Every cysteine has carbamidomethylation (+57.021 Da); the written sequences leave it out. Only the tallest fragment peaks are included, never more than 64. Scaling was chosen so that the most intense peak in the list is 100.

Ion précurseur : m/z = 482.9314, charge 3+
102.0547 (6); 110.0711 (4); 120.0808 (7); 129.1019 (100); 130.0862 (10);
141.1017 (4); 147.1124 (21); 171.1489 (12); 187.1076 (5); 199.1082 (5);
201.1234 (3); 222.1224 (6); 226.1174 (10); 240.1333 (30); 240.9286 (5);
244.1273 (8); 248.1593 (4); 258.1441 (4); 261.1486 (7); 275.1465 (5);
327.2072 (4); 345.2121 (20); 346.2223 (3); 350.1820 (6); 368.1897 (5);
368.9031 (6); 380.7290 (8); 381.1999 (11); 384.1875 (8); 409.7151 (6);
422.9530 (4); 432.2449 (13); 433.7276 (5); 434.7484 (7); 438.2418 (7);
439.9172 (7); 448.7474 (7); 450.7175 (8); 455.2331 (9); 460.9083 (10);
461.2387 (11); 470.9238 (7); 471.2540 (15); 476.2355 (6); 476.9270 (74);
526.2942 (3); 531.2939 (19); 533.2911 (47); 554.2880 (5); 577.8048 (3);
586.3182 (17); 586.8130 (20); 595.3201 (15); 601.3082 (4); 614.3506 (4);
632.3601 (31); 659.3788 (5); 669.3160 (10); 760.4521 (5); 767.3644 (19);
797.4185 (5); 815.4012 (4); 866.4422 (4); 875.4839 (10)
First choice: EKQSVDKVTSPTK
Certainty: 99%
PTMs: none
Formula: C61H107N17O23
Calculated mass: 1445.7726 Da
Intensity explained: 70%
Bond coverage: 11 of 12
Measured neutral mass: 1445.772 Da
Fragment ions: a(1) = 102.05 | y(1)-H2O = 129.10 | y(1)-NH3 = 130.09 | y(1) = 147.11 | SV internal = 187.11 | PT internal = 199.11 | VT internal = 201.12 | b(2)-H2O = 240.13 | DK internal = 244.13 | y(2) = 248.16 | b(2) = 258.14 | y(3) = 345.21 | b(3)-H2O = 368.19 | y(7) 2+ = 380.73 | y(4) = 432.24 | y(8) 2+ = 438.24 | y(12) 3+ = 439.92 | b(8)-H2O 2+ = 448.75 | prec-H2O 3+ = 476.93 | y(10) 2+ = 531.29 | y(5) = 533.29 | b(5)-H2O = 554.29 | y(11)-H2O 2+ = 586.32 | y(11)-NH3 2+ = 586.81 | y(11) 2+ = 595.32 | y(6)-H2O = 614.35 | y(6) = 632.36 | y(12) 2+ = 659.38 | b(6)-H2O = 669.32 | y(7) = 760.45 | b(7)-H2O = 797.42 | y(8) = 875.48

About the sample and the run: Sample species: Homo sapiens. Peptide fragmentation: HCD.